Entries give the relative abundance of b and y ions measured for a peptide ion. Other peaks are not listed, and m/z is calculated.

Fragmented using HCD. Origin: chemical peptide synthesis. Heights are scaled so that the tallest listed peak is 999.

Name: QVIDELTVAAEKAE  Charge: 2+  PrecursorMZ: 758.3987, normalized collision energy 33
148.060 70 y1
219.098 120 y2
228.134 999 b2
341.218 190 b3
347.193 759 y3
456.245 50 b4
476.235 390 y4
547.272 450 y5
585.288 140 b5
618.309 709 y6
717.378 290 y7
799.420 70 b7
818.425 470 y8
931.509 230 y9
1060.552 140 y10
1175.579 300 y11
1288.663 370 y12

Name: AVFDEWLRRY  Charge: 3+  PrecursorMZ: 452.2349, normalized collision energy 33
171.113 60 b2
338.182 20 y2
397.227 70 y5^2+
461.748 300 y6^2+
519.262 150 y7^2+
592.796 999 y8^2+
642.330 100 y9^2+

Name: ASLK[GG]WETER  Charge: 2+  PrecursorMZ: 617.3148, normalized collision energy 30
159.076 50 b2
175.119 90 y1
304.162 40 y2
405.209 180 y3
481.738 280 y6^2+
514.298 100 b4
534.252 300 y4
538.280 260 y7^2+
581.796 90 y8^2+
700.378 30 b5
720.331 999 y5
829.420 20 b6
962.469 320 y6
1075.553 80 y7

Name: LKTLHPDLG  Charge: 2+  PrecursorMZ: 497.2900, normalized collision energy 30
189.123 160 y2
242.186 300 b2
304.150 30 y3
326.177 180 y6^2+
343.234 60 b3
401.203 769 y4
403.232 440 b7^2+
440.748 390 y8^2+
456.318 20 b4
459.774 120 b8^2+
538.262 240 y5
593.377 470 b5
651.346 70 y6
752.394 999 y7
805.457 150 b7
880.489 230 y8

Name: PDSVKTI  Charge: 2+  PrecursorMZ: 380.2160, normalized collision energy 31
132.102 549 y1
213.087 729 b2
233.150 549 y2
300.119 999 b3
314.669 270 b6^2+
361.245 869 y3
399.187 280 b4
527.282 120 b5
547.345 200 y5
662.372 390 y6

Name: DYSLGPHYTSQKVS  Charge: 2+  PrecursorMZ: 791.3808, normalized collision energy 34
106.050 44 y1
205.118 209 y2
279.098 966 b2
333.213 384 y3
366.130 999 b3
523.767 33 y9^2+
536.235 132 b5
548.304 44 y5
625.278 55 b11^2+
649.352 77 y6
738.859 362 b13^2+
770.347 329 b7
812.415 88 y7
933.410 340 b8
949.474 99 y8
1034.458 296 b9
1046.526 121 y9
1121.490 274 b10
1216.632 55 y11
1249.548 472 b11
1303.664 55 y12
1377.643 121 b12

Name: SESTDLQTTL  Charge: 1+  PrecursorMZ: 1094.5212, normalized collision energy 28
217.082 300 b2
233.150 120 y2
304.114 500 b3
334.197 110 y3
405.162 90 b4
462.256 559 y4
520.189 999 b5
575.340 110 y5
633.273 899 b6
761.331 659 b7
862.379 609 b8
963.427 220 b9

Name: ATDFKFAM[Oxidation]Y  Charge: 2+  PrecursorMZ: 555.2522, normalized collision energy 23
173.092 470 b2
182.081 320 y1
288.119 110 b3
329.117 150 y2
391.198 30 b7^2+
400.154 30 y3
435.187 50 b4
464.715 190 b8^2+
469.210 30 y7^2+
519.734 130 y8^2+
547.222 70 y4
563.282 30 b5
675.317 170 y5
710.351 50 b6
781.388 180 b7
822.385 290 y6
928.423 380 b8
937.412 999 y7
1038.460 60 y8

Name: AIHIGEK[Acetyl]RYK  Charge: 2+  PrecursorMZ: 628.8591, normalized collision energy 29
147.113 90 y1
185.128 20 b2
322.187 629 b3
435.271 110 b4
468.269 50 y7^2+
474.275 20 b8^2+
492.293 30 b5
536.799 999 y8^2+
555.806 60 b9^2+
593.341 80 y9^2+
621.336 30 b6
636.383 70 y4
765.425 20 y5
822.447 759 y6
935.531 460 y7
1072.590 80 y8

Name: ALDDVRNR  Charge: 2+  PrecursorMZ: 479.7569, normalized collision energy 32
175.119 210 y1
185.128 150 b2
272.669 999 y4^2+
289.162 70 y2
300.155 30 b3
330.183 420 y5^2+
387.696 130 y6^2+
415.182 40 b4
444.238 110 y7^2+
445.263 40 y3
544.331 20 y4
659.358 40 y5
670.352 40 b6
774.385 70 y6
784.395 80 b7

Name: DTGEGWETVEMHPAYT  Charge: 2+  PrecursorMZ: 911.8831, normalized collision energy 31
120.066 40 y1
217.082 480 b2
274.103 230 b3
283.129 330 y2
354.166 20 y3
403.146 280 b4
451.219 999 y4
460.167 280 b5
588.278 440 y5
646.247 320 b6
682.303 50 y11^2+
719.318 290 y6
775.289 190 b7
848.361 589 y7
876.337 50 b8
947.429 370 y8
975.405 20 b9
1048.477 679 y9
1177.519 669 y10
1363.599 170 y11
1372.547 30 b12
1420.620 350 y12

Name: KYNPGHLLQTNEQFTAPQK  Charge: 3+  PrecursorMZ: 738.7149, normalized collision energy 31
136.074 130 Y immonium
147.113 150 y1
275.171 60 y2
292.166 40 b2
349.174 320 b6^2+
372.224 999 y3
405.716 270 b7^2+
406.208 200 b3
443.261 250 y4
462.259 160 b8^2+
526.288 180 b9^2+
544.309 170 y5
560.283 80 b5
576.812 50 b10^2+
633.833 60 b11^2+
691.377 250 y6
697.342 340 b6
698.354 250 b12^2+
762.384 80 b13^2+
810.426 190 b7
819.436 190 y7
827.931 80 y14^2+
886.442 40 b15^2+
904.968 160 y16^2+
921.960 50 b16^2+
923.510 190 b8
948.479 170 y8
961.990 70 y17^2+
1034.516 50 b18^2+
1043.521 80 y18^2+
1051.568 80 b9
1062.521 170 y9
1152.616 30 b10
1163.569 240 y10
1266.659 40 b11
1291.628 130 y11
1404.712 60 y12
1517.796 30 y13

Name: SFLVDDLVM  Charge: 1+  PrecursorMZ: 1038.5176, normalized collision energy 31
235.108 769 b2
348.192 999 b3
447.260 300 b4
677.314 290 b6
691.333 110 y6
790.398 130 b7

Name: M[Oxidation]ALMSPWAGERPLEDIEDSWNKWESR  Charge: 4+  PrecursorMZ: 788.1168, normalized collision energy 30
175.119 116 y1
219.080 709 b2
235.794 14 y5^3+
262.151 275 y2
332.164 782 b3
391.194 101 y3
463.204 101 b4
546.765 290 y8^2+
550.236 29 b5
577.273 246 y4
604.278 145 y9^2+
668.799 58 y10^2+
705.368 58 y5
725.341 174 y11^2+
749.354 43 y18^3+
773.033 72 y19^3+
819.411 203 y6
835.059 101 y20^3+
867.410 999 y21^3+
896.421 782 y22^3+
940.101 608 y23^3+
952.445 101 y15^2+
977.796 290 y24^3+
1005.490 174 y7
1092.522 145 y8
1123.527 130 y18^2+
1159.046 159 y19^2+
1207.549 101 y9
1252.085 116 y20^2+
1300.612 130 y21^2+
1344.128 87 y22^2+